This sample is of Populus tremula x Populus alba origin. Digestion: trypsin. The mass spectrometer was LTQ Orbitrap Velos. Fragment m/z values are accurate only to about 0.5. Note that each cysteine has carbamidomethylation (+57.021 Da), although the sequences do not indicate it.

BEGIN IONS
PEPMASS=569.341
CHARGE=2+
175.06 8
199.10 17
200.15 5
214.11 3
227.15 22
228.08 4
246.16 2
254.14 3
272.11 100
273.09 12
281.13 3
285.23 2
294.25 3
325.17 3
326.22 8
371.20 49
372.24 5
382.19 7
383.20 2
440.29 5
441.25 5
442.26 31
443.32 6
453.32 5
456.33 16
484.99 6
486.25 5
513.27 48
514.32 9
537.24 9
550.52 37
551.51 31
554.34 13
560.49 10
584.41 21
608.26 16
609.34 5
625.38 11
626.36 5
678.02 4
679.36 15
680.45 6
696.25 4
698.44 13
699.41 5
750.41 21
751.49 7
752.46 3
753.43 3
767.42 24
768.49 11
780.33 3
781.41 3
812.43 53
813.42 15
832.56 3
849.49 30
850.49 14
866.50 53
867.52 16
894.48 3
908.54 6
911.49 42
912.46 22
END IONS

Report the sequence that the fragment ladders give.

The precursor at m/z 569.341 with charge 2+ has a neutral mass of 1136.667 Da.

y ladder, read from the C-terminal end, beginning with water plus a proton (19.018):
y1 175.06: +156.04 = R
y2 272.11: +97.05 = P
y3 371.20: +99.09 = V
y4 442.26: +71.06 = A
y5 513.27: +71.01 = A
y6 584.41: +71.14 = A
y7 698.44: +114.03 = N
y8 812.43: +113.99 = N
y9 911.49: +99.06 = V
The last y ion falls 226.18 short of MH+, which corresponds to possibly E + P, or L/I + L/I

b ions: N-terminus first, starting mass one proton (1.007):
b2 227.15: +226.14 = possibly E + P, or L/I + L/I
b3 326.22: +99.07 = V
b4 440.29: +114.07 = N
b5 554.34: +114.05 = N
b6 625.38: +71.04 = A
b7 696.25: +70.87 = A
b8 767.42: +71.17 = A
b9 866.50: +99.08 = V
Whole peptide (MH+, less water) minus the last b ion: 253.16 = possibly P + R

The steps fix [226.14]VNNAAAVPR, where a mass stands for residues that they leave open.

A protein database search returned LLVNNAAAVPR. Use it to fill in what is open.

- LL: calculated 226.168, observed 226.14
The whole peptide comes to 1136.667 Da, against 1136.667 measured.

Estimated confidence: firm
Ion assignments: y1+ = 175.06, y2+ = 272.11, y3+ = 371.20, y4+ = 442.26, y5+ = 513.27, y6+ = 584.41, y7+ = 698.44, y8+ = 812.43, y9+ = 911.49, y9++ = 456.33, b2+ = 227.15, b3+ = 326.22, b4+ = 440.29, b5+ = 554.34, b6+ = 625.38, b7+ = 696.25, b8+ = 767.42, b9+ = 866.50, y2-H2O+ = 254.14, y9-NH3+ = 894.48, b5-NH3+ = 537.24, b6-NH3+ = 608.26, b7-NH3+ = 679.36, b8-NH3+ = 750.41, b9-NH3+ = 849.49, a2+ = 199.10, parent-H2O++ = 560.49, y3+ isotope = 372.24, y4+ isotope = 443.32, y5+ isotope = 514.32, b6-NH3+ isotope = 609.34, b6+ isotope = 626.36, b7-NH3+ isotope = 680.45, y7+ isotope = 699.41, b8-NH3+ isotope = 751.49, b8+ isotope = 768.49, y8+ isotope = 813.42, b9-NH3+ isotope = 850.49, b9+ isotope = 867.52, y9+ isotope = 912.46